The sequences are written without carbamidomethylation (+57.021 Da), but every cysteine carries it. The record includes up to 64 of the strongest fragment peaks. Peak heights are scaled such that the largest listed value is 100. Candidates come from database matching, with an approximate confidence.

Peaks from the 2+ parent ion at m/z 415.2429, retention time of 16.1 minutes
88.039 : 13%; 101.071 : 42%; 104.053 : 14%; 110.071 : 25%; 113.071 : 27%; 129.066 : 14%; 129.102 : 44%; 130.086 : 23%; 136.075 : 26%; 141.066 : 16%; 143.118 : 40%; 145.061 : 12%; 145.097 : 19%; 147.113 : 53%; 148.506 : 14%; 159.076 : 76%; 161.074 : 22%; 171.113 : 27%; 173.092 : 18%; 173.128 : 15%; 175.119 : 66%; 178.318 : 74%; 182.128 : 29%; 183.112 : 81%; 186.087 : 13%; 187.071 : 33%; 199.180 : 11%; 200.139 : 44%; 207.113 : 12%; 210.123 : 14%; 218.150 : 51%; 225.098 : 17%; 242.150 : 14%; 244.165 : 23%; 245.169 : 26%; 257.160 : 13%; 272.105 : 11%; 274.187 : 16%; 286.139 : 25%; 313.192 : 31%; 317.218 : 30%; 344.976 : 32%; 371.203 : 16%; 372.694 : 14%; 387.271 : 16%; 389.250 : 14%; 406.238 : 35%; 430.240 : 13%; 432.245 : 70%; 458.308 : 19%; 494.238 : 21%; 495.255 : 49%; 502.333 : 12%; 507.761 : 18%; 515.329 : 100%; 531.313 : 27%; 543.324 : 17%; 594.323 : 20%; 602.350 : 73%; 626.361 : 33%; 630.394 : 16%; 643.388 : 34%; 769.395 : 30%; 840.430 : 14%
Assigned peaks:
y(1) +K 147.113
y(2) +A 218.150
y(3) +V 317.218
y(4) +D 432.245
y(5) +V 531.313
y(6) +A 602.350
y(1)-H2O 129.102
y(1)-NH3 130.086
b(2)-H2O 210.123
b(5)-H2O 495.255
b(6)-H2O 594.323
a(1) 101.071
a(2) 200.139
precursor-H2O++ 406.238
int(AVD) 286.139
imm(D) 88.039
Candidate peptides:
1. QVAVDVAK 99%
Mods: none
Elemental formula: C36H64N10O12
Precursor error: +0.9 ppm
Explained intensity: 33%
Bonds covered: 6 of 7
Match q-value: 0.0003
Neutral mass: 828.471 Da

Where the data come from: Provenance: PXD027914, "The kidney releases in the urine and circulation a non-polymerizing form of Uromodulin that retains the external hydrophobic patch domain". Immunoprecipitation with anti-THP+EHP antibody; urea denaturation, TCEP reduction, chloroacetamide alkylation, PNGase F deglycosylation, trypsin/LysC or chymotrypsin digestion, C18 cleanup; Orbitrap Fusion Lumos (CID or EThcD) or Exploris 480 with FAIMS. Sample conditions: organism: Homo sapiens; method: Orbitrap Fusion Lumos, trypsin digest, EThcD. Digestion protease: trypsin. Fragmentation was carried out by HCD.